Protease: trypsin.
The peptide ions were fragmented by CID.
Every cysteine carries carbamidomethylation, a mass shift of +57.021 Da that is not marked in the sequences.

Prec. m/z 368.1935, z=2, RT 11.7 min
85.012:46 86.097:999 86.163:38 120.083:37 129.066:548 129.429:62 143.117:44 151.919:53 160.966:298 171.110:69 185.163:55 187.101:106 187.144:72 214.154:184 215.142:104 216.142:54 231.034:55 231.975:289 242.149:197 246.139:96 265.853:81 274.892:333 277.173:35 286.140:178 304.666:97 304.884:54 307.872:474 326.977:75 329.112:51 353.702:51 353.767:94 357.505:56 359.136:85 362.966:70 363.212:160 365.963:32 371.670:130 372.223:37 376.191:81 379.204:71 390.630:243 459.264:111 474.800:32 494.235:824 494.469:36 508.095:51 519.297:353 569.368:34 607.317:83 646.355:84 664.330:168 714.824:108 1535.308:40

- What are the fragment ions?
  y3 +GFR	379.204
y4 +N(+0.98)	494.235
y5 +L	607.317
b2 +AG	129.066
b3 +L	242.149
a3	214.154
int(GLN(+0.98))	286.140
immonium L/I	86.097

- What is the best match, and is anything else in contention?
  AGLN(+0.98)GFR
Confidence: 0.95

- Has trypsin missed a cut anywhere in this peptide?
  There are none.

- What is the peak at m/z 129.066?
  m/z 129.066, ion b2, the first 2 residues (AG), charge 1+.

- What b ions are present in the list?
  b2 and b3.